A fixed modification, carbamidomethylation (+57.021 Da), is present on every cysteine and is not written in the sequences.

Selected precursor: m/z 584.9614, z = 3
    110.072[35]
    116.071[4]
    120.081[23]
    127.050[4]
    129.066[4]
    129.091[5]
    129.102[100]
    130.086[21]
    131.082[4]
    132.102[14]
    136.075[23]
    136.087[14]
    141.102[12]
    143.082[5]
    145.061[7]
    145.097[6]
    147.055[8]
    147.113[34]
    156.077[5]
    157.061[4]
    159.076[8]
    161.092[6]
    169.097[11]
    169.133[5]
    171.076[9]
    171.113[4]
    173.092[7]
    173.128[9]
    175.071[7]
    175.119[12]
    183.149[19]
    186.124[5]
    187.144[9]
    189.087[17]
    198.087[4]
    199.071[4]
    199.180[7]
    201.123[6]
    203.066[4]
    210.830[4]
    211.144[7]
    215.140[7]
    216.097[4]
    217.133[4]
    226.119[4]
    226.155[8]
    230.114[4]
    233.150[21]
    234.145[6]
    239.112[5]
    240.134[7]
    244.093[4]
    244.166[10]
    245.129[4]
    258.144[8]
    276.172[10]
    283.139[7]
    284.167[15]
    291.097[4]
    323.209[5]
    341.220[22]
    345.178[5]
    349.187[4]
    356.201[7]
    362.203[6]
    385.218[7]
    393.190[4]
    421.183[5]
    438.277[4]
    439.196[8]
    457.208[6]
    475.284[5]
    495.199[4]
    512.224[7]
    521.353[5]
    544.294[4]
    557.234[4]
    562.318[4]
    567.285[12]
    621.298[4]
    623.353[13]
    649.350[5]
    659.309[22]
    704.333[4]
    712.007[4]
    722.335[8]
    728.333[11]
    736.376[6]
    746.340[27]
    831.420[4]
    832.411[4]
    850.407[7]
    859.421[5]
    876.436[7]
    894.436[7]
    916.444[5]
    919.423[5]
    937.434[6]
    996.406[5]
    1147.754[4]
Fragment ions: 129.102 = y1-H2O, 130.086 = y1-NH3, 147.113 = y1, 173.092 = y3-NH3++, 234.145 = y2, 240.134 = internal SLG-H2O, 258.144 = internal SLG, 345.178 = y3-NH3, 356.201 = b3, 362.203 = y3, 475.284 = y4, 562.318 = y5, 649.350 = y6, 659.309 = b6, 728.333 = b7-H2O, 736.376 = y7, 746.340 = b7, 859.421 = b8, 876.436 = y9-H2O, 894.436 = y9, 916.444 = b9
Candidates, best first:
1. RAQSTDSLGTSSSLQSK (99%)
Modified residues: none
Chemical formula: C69H121N23O30
Explained intensity: 33%
Bond coverage: 12 of 16
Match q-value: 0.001
Neutral mass: 1751.862 Da

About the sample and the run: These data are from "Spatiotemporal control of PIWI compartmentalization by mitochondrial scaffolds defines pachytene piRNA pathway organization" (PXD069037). Sample species: Mus musculus. The sample: material: testis; genotype: wild type; time: adult; extract: immunoprecipitate. Proteins were proteolysed with trypsin. The data come from Q Exactive. These are deconvoluted peaks, so an ion of higher charge, the precursor included, can appear at its 1+ m/z.